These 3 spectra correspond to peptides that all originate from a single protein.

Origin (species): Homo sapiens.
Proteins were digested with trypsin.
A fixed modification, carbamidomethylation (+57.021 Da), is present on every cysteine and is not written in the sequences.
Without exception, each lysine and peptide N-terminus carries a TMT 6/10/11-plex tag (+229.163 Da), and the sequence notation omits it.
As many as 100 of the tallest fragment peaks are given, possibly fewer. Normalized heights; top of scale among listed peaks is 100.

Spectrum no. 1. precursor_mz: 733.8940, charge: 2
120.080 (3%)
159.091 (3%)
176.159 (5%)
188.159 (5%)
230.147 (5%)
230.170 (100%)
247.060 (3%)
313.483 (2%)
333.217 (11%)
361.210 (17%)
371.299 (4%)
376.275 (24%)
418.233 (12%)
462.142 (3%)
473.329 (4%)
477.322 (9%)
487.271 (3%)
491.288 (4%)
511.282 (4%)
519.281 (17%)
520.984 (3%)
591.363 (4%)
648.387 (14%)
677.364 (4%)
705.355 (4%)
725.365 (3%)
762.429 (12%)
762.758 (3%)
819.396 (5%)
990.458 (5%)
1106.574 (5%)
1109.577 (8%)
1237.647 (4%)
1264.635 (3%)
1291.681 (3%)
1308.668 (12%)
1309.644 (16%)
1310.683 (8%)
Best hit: MGTWNGNTK, probability 99%
Matched peaks:
y1: 376.275
y2: 477.322
y3: 591.363
y4: 648.387
y5: 762.429
y8: 1106.574
b1: 361.210
b2: 418.233
b3: 519.281
b4: 705.355
b5: 819.396
b7: 990.458
a1: 333.217
a3: 491.288
a4: 677.364
immonium W: 159.091
whole tag: 230.170

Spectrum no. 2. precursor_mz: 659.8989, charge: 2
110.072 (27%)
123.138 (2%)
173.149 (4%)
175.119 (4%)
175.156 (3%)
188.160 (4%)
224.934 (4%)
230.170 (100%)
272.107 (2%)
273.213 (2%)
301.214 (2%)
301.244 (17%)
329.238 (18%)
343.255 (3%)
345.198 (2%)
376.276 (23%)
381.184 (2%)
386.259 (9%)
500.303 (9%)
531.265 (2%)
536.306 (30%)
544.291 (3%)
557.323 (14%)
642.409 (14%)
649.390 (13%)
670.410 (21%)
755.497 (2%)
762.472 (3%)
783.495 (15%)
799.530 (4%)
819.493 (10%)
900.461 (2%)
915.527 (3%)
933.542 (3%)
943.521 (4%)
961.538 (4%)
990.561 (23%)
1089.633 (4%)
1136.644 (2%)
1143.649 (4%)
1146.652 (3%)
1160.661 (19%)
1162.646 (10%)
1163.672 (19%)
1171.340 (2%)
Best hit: VGNGLICK, probability 99%
Matched peaks:
y1: 376.276
y2: 536.306
y3: 649.390
y4: 762.472
y5: 819.493
y6: 933.542
y7: 990.561
b1: 329.238
b2: 386.259
b3: 500.303
b4: 557.323
b5: 670.410
b6: 783.495
b7: 943.521
a1: 301.244
a5: 642.409
a6: 755.497
a7: 915.527
whole tag: 230.170

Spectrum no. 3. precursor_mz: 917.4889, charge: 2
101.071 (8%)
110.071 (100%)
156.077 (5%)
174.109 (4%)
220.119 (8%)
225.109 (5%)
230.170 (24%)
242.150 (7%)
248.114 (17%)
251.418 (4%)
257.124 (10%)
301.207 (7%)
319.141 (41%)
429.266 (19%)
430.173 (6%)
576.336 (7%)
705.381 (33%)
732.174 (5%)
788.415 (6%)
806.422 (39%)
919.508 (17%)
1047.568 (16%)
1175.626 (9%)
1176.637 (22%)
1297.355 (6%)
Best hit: AQFETLQQLVQHY, probability 99%
Matched peaks:
y2: 319.141
b1: 301.207
b2: 429.266
b3: 576.336
b4: 705.381
b5: 806.422
b6: 919.508
b7: 1047.568
b8: 1175.626
y3-NH3: 430.173
b5-H2O: 788.415
int(LQ): 242.150
int(QQ): 257.124
immonium Q: 101.071
immonium H: 110.071
whole tag: 230.170

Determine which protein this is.
Tyrosine-protein kinase Fyn (FYN, P06241).

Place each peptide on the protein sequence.
AQFETLQQLVQHY (219-231), MGTWNGNTK (287-295), VGNGLICK (398-405).

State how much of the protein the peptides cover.
Of the 537 residues in the protein, the peptides cover 30, or 6%.